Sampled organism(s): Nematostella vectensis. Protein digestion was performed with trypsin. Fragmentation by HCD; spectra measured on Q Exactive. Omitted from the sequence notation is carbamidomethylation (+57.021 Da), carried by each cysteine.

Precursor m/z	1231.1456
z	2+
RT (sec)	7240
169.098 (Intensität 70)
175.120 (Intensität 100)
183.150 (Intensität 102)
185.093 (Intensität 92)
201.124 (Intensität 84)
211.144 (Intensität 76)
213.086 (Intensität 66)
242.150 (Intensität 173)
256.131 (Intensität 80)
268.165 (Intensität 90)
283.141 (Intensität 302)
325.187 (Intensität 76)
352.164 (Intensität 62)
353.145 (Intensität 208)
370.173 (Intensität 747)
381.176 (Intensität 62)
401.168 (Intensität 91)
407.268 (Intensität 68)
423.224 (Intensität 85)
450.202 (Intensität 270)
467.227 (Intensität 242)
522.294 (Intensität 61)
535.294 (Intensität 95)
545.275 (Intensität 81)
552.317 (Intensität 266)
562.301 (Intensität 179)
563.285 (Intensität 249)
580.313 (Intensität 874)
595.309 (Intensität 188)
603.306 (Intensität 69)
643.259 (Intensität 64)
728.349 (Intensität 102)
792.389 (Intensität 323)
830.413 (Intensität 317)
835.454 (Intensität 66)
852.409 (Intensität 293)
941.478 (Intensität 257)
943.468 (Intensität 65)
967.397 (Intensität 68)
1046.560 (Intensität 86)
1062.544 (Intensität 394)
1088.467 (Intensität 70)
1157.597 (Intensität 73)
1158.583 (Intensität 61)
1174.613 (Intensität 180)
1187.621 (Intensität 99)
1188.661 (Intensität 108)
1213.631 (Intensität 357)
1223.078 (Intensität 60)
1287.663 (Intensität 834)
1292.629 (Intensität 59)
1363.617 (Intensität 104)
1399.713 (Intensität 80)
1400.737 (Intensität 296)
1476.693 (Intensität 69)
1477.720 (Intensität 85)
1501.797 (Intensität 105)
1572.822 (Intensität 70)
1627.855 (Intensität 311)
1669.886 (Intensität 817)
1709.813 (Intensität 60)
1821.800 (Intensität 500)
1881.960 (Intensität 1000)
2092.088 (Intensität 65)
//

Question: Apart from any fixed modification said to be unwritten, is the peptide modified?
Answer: No, none.

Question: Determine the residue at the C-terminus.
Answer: The residue is lysine (K).

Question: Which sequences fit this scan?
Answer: SPANPLPDPATLPQPISNEDFLK (0.99)

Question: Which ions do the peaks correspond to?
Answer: 169.098 is int PA, 183.150 is int PL-CO, 185.093 is b2, 201.124 is int IS, 211.144 is int PL, 213.086 is int PD, 256.131 is b3, 283.141 is int PAN, 325.187 is int NPL, 352.164 is b4-H2O, 353.145 is b4-NH3, 370.173 is b4, 381.176 is int PDPA, 407.268 is y3, 423.224 is int PLPD, 450.202 is b5-NH3, 467.227 is b5, 522.294 is y4, 552.317 is a6, 562.301 is b6-H2O, 563.285 is b6-NH3, 580.313 is b6, 595.309 is int PDPATL, 792.389 is b8, 835.454 is y15²⁺, 852.409 is y7, 941.478 is y17²⁺, 943.468 is b10-NH3, 1046.560 is y19²⁺, 1062.544 is y9, 1157.597 is b12-NH3, 1174.613 is b12, 1187.621 is y22²⁺, 1287.663 is y11, 1399.713 is b14, 1400.737 is y12, 1501.797 is y13, 1572.822 is y14, 1669.886 is y15, 1881.960 is y17, 2092.088 is y19

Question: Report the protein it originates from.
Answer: Alkylglycerone-phosphate synthase (NEMVEDRAFT_v1g240794, A7RUJ7), residues 95 to 117.

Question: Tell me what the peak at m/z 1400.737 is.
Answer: m/z 1400.737 represents y12, namely the last 12 residues (LPQPISNEDFLK), charge 1+.